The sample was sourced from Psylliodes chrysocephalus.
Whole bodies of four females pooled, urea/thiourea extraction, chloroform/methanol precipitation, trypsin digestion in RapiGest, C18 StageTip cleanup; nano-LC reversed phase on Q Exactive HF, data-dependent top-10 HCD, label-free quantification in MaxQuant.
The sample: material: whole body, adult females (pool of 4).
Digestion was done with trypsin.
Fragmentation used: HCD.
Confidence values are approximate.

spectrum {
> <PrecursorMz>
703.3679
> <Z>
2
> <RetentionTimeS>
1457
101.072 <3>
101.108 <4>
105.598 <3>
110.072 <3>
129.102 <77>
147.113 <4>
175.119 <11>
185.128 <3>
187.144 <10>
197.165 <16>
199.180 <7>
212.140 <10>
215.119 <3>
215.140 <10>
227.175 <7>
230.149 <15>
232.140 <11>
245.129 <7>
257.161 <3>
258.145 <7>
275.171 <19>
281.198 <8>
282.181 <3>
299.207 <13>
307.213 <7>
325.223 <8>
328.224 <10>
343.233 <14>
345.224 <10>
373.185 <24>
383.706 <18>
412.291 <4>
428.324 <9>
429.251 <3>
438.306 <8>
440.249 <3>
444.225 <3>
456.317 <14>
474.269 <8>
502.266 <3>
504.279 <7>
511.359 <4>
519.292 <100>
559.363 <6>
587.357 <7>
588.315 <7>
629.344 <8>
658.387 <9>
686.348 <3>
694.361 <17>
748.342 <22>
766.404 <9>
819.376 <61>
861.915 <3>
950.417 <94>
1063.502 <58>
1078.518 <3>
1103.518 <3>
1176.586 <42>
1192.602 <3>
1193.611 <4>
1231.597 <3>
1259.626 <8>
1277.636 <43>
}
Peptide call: KTIIMAC[Carbamidomethyl]NEIGR [0.99]
Elemental formula: C58H104N18O18S2 | Theoretical neutral mass: 1404.7217 Da | Protein: ATP synthase subunit gamma (PSYICH_LOCUS10822, A0A9P0D5V1) | Taxon: Psylliodes chrysocephalus | Observed mass: 1404.721 Da | Cleavage: one end was not made by the enzyme
Peak identities:
mz,ion
101.11,a1
175.12,y1
187.14,int(TI-CO)
199.18,int(II-CO)
212.14,b2-H2O
215.14,int(TI)
227.18,int(II)
230.15,b2
232.14,y2
245.13,int(IM)
325.22,b3-H2O
328.22,int(TII)
343.23,b3
345.22,y3
428.32,a4
429.25,int(IIMA)
438.31,b4-H2O
456.32,b4
474.27,y4
559.36,a5
587.36,b5
588.32,y5
694.36,precursor-H2O++
748.34,y6
819.38,y7
950.42,y8
1063.50,y9
1176.59,y10
1259.63,y11-H2O
1277.64,y11